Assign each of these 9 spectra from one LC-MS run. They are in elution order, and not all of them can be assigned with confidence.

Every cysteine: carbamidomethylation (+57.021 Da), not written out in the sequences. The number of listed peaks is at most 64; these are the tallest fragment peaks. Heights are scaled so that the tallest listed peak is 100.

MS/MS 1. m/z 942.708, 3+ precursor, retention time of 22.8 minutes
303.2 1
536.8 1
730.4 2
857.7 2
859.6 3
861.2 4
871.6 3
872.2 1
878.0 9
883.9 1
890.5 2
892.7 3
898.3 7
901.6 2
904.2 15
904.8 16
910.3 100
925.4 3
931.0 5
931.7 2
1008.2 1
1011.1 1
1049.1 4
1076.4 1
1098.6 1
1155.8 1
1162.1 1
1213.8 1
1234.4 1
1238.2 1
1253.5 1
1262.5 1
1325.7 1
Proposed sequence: S[Phospho]ASNGS[Phospho]KTDTEEEEEQQQQKEQR
Confidence: 20%
Runners-up: SAS[Phospho]NGS[Phospho]KTDTEEEEEQQQQKEQR (prob. 20%); S[Phospho]AS[Phospho]NGSKTDTEEEEEQQQQKEQR (prob. 20%); SASNGSKT[Phospho]DT[Phospho]EEEEEQQQQKEQR (prob. 5%)
Too few site-determining ions to place the modification firmly.
Peak labels under the best match: 910.3 (precursor-H3PO4+++); 878.0 (b15++); 859.6 (y13++); 892.7 (b16-H3PO4++)

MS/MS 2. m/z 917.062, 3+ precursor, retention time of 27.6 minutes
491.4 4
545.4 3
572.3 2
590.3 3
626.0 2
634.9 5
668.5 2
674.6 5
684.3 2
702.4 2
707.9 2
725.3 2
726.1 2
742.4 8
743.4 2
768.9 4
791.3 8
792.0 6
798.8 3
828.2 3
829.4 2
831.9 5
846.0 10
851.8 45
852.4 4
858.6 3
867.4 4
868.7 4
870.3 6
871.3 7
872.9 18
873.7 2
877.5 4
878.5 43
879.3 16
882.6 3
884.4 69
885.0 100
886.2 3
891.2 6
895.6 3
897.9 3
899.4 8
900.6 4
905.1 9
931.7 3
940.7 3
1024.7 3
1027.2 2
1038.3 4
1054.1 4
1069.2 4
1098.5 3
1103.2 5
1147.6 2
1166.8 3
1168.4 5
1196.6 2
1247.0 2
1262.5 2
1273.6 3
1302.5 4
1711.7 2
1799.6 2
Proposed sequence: GTVTGERQS[Phospho]GDGQES[Phospho]TEPVENKVGK
Confidence: 45%
Runners-up: GTVTGERQS[Phospho]GDGQEST[Phospho]EPVENKVGK (prob. 25%); GTVT[Phospho]GERQSGDGQES[Phospho]TEPVENKVGK (prob. 10%); GTVT[Phospho]GERQSGDGQEST[Phospho]EPVENKVGK (prob. 5%)
Too few site-determining ions to place the modification firmly.
Peak labels under the best match: 884.4 (precursor-H3PO4+++); 791.3 (y14++); 891.2 (b17-H3PO4++); 1168.4 (b11); 852.4 (y8-H2O); 877.5 (y16++); 1038.3 (b19++); 1273.6 (b23++); 828.2 (y16-H3PO4++); 684.3 (b7-NH3)

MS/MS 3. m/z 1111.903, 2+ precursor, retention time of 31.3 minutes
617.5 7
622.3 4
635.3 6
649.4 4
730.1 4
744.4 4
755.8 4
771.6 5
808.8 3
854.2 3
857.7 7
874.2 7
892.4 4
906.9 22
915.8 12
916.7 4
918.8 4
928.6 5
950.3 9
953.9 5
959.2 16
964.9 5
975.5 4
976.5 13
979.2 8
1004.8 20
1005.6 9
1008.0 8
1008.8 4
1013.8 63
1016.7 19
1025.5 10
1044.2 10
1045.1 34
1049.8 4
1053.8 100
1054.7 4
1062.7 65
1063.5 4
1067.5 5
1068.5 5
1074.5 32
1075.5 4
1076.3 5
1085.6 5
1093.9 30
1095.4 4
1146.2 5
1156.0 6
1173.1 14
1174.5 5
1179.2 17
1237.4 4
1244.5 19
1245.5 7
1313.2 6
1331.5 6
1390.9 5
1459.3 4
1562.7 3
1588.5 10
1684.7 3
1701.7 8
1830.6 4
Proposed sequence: IHRS[Phospho]SS[Phospho]SEEASQELESDDG
Confidence: 15%
Runners-up: IHRSS[Phospho]S[Phospho]SEEASQELESDDG (prob. 15%); IHRS[Phospho]S[Phospho]SSEEASQELESDDG (prob. 15%); IHRS[Phospho]SSS[Phospho]EEASQELESDDG (prob. 15%)
Too few site-determining ions to place the modification firmly.
Peak labels under the best match: 1062.7 (precursor-H3PO4++); 1074.5 (b18++); 906.9 (b15-H2O++); 1244.5 (b10); 1016.7 (b17++); 1179.2 (y11); 959.2 (b16++); 1173.1 (b9); 915.8 (b15++); 1044.2 (b8); 1588.5 (b13); 1025.5 (b18-H3PO4++); 950.3 (b16-H2O++); 979.2 (y9); 1701.7 (b14); 874.2 (y8-H2O); 1245.5 (b10 isotope); 635.3 (y6); 1331.5 (b11); 1313.2 (b11-H2O); 1146.2 (b10-H3PO4); 730.1 (b6-H3PO4); 1459.3 (b12); 1830.6 (b15)

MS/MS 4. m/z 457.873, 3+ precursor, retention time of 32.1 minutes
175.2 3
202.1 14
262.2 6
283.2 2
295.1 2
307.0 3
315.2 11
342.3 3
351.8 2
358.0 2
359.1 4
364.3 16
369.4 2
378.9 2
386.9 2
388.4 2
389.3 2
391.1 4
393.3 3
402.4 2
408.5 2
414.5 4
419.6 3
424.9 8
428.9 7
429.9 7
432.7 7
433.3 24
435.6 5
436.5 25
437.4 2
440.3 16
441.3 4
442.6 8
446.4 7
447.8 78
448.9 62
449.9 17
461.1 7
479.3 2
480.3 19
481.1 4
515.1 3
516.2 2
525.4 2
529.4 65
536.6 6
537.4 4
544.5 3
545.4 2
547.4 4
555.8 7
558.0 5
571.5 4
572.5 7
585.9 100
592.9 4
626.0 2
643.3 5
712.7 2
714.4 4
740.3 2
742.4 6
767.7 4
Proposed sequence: SNLYS[Phospho]PPRDSR
Confidence: 98%
Calculated monoisotopic mass: 1370.5980 Da; Intensity explained: 49%; Protein's organism: Mus musculus
Peak labels: 585.9 (y9++); 447.8 (y7++); 529.4 (y8++); 480.3 (y8-H3PO4++); 364.3 (y6++); 202.1 (b2); 315.2 (b3); 742.4 (b6); 262.2 (y2); 175.2 (y1)

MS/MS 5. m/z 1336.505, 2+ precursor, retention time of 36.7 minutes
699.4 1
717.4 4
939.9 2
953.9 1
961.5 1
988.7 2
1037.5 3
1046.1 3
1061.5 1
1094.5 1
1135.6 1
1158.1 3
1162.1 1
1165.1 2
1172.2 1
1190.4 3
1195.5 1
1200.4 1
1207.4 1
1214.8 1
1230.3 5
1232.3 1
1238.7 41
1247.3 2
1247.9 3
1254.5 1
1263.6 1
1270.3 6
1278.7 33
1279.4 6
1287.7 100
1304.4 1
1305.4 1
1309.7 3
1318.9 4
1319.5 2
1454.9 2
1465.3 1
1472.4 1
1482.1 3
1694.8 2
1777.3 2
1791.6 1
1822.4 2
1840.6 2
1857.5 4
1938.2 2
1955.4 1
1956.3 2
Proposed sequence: [Gln->pyro-Glu]-QNGSNDS[Phospho]DRYS[Phospho]DNDEDSKIELK
Confidence: 60%
Runners-up: [Gln->pyro-Glu]-QNGSNDSDRY[Phospho]S[Phospho]DNDEDSKIELK (prob. 15%); [Gln->pyro-Glu]-QNGS[Phospho]NDSDRYS[Phospho]DNDEDSKIELK (prob. 15%); [Gln->pyro-Glu]-QNGSNDS[Phospho]DRY[Phospho]SDNDEDSKIELK (prob. 10%)
Too few site-determining ions to place the modification firmly.
Protein's organism: Mus musculus
Peak labels under the best match: 1287.7 (precursor-H3PO4++); 1857.5 (b16-H3PO4); 717.4 (y6); 1158.1 (b20-H3PO4++); 1482.1 (b12); 1190.4 (y10); 1046.1 (y17-H3PO4++)

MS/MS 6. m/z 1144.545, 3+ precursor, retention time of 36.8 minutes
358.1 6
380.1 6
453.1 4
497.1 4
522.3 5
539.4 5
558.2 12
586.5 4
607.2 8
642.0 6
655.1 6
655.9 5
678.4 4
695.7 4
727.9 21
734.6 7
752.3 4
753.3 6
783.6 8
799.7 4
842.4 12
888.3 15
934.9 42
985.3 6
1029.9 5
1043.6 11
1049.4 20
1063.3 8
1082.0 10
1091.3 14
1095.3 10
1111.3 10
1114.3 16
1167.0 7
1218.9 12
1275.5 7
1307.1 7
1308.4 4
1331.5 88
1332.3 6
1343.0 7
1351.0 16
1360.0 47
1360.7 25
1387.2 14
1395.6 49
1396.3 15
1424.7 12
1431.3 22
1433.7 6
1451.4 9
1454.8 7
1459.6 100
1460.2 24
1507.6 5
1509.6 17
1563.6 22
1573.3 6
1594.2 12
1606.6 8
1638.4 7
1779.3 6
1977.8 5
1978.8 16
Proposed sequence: GNDGAVGAAGPPGPTGPT[Phospho]GPPGFPGAVGAKGEAGPQGAR
Confidence: 60%
Runners-up: GNDGAVGAAGPPGPT[Phospho]GPTGPPGFPGAVGAKGEAGPQGAR (prob. 30%)
Too few site-determining ions to place the modification firmly.
Protein's organism: Mus musculus
Peak labels under the best match: 1459.6 (y33++); 1331.5 (y29++); 1395.6 (y31++); 1360.0 (y30++); 1431.3 (y32++); 1049.4 (y36+++); 1509.6 (y34++); 888.3 (y29+++); 1387.2 (y31-NH3++ or y31-H2O++); 1424.7 (b33++); 842.4 (y9); 1594.2 (b37++); 1275.5 (b31-H3PO4++); 753.3 (b10-NH3); 1573.3 (y36++); 752.3 (b10-H2O); 497.1 (b6-NH3)

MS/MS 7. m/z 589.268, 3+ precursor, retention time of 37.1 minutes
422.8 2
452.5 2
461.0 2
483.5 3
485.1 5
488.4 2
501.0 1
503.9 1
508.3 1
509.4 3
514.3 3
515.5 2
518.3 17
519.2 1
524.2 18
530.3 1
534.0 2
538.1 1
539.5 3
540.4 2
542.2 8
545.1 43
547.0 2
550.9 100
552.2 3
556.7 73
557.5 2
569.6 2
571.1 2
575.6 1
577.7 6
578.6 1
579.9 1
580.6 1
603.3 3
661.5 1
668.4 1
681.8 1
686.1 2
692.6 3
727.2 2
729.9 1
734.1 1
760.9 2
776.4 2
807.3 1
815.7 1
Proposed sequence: NTS[Phospho]RESS[Phospho]LKDLSIR
Confidence: 30%
Runners-up: NTS[Phospho]RES[Phospho]SLKDLSIR (prob. 25%); NT[Phospho]SRESS[Phospho]LKDLSIR (prob. 10%); NTSRES[Phospho]S[Phospho]LKDLSIR (prob. 10%)
Too few site-determining ions to place the modification firmly.
Peak labels under the best match: 556.7 (precursor-H3PO4+++); 518.3 (b8++); 603.3 (y5); 692.6 (y11++); 422.8 (y7++)

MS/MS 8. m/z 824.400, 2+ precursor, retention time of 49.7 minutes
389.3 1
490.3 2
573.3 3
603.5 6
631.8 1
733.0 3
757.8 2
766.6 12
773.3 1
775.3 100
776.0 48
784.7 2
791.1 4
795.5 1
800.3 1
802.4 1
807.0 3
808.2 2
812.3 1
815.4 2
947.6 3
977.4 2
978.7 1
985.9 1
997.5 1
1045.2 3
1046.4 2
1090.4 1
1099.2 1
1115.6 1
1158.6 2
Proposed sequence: LRSFS[Phospho]MQDLTTIR
Confidence: 70%
Runners-up: LRS[Phospho]FSMQDLTTIR (prob. 30%)
Too few site-determining ions to place the modification firmly.
Protein's organism: Mus musculus
Peak labels under the best match: 775.3 (precursor-H3PO4++); 603.5 (y5); 947.6 (b8-H3PO4); 573.3 (b5-H3PO4); 1045.2 (b8); 977.4 (y8); 815.4 (precursor-H2O++)

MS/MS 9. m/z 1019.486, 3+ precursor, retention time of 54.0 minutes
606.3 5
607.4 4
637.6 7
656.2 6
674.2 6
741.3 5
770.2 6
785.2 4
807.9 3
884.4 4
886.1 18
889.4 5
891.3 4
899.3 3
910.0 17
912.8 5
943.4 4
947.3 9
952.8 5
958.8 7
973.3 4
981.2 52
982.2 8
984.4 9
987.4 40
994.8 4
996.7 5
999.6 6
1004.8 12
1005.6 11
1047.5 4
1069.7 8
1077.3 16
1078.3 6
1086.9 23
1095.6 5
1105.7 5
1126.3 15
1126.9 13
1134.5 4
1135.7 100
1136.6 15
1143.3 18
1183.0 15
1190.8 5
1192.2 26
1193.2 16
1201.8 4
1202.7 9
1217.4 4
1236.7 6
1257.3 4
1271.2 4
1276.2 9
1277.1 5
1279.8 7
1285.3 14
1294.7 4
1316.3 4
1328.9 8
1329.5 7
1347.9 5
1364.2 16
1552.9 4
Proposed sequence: ISEASWLPEEHYSSS[Phospho]PEKILSPFSQK
Confidence: 55%
Runners-up: ISEASWLPEEHYS[Phospho]SSPEKILSPFSQK (prob. 15%); ISEASWLPEEHYSS[Phospho]SPEKILSPFSQK (prob. 10%); ISEASWLPEEHYSSSPEKILS[Phospho]PFSQK (prob. 5%)
Too few site-determining ions to place the modification firmly.
Protein's organism: Mus musculus
Peak labels under the best match: 1135.7 (y19++); 1192.2 (y20++); 1086.9 (y18++ or y19-H3PO4++); 886.1 (y22+++); 1143.3 (y20-H3PO4++); 910.0 (y23+++); 1077.3 (b19-H3PO4++); 1364.2 (y23++); 1126.3 (b19++); 1183.0 (b20++ or y20-H2O++); 1285.3 (y21++); 1276.2 (y21-H2O++); 1069.7 (b18++); 1328.9 (y22++); 674.2 (b6); 606.3 (y5); 889.4 (y15++); 884.4 (b8); 1047.5 (y9); 807.9 (y14++)

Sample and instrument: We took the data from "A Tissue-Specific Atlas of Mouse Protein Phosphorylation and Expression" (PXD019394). The sample derives from Mus musculus. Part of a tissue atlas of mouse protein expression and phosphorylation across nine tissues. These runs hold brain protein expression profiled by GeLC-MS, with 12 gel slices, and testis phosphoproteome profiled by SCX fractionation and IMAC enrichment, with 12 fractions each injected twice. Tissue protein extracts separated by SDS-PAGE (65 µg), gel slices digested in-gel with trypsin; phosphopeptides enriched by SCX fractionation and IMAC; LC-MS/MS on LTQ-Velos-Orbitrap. Recorded for this sample: run type: fraction series; material: testis; extract: phosphopeptides, SCX-IMAC enrichment; fraction: 9. Protein cleavage by trypsin. Fragmented by CID. The fragment scans are low resolution (about ±0.5 m/z).